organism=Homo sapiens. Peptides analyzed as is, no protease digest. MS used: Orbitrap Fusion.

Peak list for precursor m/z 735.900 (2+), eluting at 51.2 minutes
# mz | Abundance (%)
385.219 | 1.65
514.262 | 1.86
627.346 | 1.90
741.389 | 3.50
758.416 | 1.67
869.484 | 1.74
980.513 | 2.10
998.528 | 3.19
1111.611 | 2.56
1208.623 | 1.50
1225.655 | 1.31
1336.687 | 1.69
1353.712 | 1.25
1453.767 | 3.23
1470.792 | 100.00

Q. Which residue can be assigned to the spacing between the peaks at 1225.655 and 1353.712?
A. Gap 128.057: glutamine (Q), residue mass 128.059.

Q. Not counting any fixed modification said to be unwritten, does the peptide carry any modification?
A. The answer is no.

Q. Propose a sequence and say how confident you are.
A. RIDEINKELNQV
How sure: 0.99
Close rivals: n/a

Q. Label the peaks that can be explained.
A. b3 385.219 | b4 514.262 | b5 627.346 | b6 741.389 | b7 869.484 | b8 998.528 | b9 1111.611 | b10 1225.655 | b11 1353.712 | b8-H2O 980.513 | b10-NH3 1208.623 | b11-NH3 1336.687 | prec 1470.792

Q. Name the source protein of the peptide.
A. Structural maintenance of chromosomes protein 1A (SMC1A, Q14683), residues 469 to 480.

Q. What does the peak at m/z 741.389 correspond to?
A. What appears at m/z 741.389 is b6, namely the first 6 residues (RIDEIN), charge 1+.